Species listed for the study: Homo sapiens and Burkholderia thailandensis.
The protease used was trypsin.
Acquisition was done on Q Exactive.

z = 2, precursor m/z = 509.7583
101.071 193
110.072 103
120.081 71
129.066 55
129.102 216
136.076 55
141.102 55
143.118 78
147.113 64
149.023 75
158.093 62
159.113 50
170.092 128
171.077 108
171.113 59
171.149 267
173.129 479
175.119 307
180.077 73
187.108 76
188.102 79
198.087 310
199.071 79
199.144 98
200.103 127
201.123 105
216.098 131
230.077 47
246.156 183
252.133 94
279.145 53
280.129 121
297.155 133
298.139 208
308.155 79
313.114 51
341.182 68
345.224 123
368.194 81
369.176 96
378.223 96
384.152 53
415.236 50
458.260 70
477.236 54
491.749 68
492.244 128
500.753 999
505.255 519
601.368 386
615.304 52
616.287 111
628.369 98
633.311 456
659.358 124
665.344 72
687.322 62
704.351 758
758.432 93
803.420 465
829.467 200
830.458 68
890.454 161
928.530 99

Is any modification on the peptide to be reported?
Yes, the following: carbamidomethylation on C6.

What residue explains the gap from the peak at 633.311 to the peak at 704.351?
A residue mass of 71.037, that of alanine (A), matches the observed gap of 71.040.

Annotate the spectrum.
101.071 a1, 143.118 int. VA-CO, 158.093 y1-NH3, 159.113 int. SV-CO, 171.113 int. VA, 175.119 y1, 187.108 int. SV, 188.102 a2, 198.087 b2-H2O, 199.071 b2-NH3, 200.103 int. AQ, 216.098 b2, 246.156 y2, 297.155 b3-H2O, 298.139 b3-NH3, 345.224 y3, 368.194 b4-H2O, 369.176 b4-NH3, 500.753 p-H2O++, 505.255 y4, 616.287 y5-NH3, 633.311 y5, 687.322 y6-NH3, 704.351 y6, 803.420 y7, 890.454 y8

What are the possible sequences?
QSVAQC(+57.02)VAR
Assignment confidence: 0.99

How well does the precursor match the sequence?
Referenced to the computed m/z of 509.7586, the error is -0.5 ppm.